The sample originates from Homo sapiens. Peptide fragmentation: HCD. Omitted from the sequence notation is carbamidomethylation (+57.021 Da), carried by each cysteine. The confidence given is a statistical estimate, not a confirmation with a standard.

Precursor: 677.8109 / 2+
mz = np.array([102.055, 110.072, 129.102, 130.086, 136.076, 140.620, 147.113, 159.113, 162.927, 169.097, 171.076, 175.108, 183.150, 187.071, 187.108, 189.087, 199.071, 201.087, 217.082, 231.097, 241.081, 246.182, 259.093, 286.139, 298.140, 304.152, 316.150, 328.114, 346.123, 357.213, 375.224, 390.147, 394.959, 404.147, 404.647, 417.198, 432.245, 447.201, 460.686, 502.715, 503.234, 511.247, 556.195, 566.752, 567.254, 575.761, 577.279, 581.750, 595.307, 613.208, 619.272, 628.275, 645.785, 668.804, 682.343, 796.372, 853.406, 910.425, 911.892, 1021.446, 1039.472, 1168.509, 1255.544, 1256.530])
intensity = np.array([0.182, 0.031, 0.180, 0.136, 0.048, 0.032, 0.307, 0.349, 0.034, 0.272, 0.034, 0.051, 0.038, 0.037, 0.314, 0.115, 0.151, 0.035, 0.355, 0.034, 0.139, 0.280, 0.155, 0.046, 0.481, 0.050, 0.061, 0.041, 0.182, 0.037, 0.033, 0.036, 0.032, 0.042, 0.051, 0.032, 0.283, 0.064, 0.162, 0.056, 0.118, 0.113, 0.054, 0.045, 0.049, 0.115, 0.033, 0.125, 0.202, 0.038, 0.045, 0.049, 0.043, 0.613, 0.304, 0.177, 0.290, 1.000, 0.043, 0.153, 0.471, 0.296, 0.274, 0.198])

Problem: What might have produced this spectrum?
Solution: {"VSEEGGNSYGEVK": "high, 99%"}

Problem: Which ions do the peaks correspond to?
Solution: E immonium 102.055, y1-18 129.102, y1-17 130.086, Y immonium 136.076, y1 147.113, a2 159.113, b2-18 169.097, internal-EG 187.071, b2 187.108, internal-SE-28 189.087, internal-SE-18 199.071, internal-SE 217.082, internal-EE-28 231.097, internal-EE-18 241.081, y2 246.182, internal-EE 259.093, internal-GEV 286.139, b3-18 298.140, b3 316.150, internal-SEE-18 328.114, internal-SEE 346.123, y3-18 357.213, y3 375.224, y4 432.245, y9-17^2+ 447.201, y11-18^2+ 575.761, y5 595.307, y12-18^2+ 619.272, y12^2+ 628.275, prec-18^2+ 668.804, y6 682.343, y7 796.372, y8 853.406, y9 910.425, y10-18 1021.446, y10 1039.472, y11 1168.509, y12 1255.544

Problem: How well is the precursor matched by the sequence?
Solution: Theoretical m/z 677.8097; mass error +1.8 ppm.

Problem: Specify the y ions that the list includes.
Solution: y1, y2, y3, y4, y5, y6, y7, y8, y9, y10, y11 and y12.

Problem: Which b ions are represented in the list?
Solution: b2 and b3.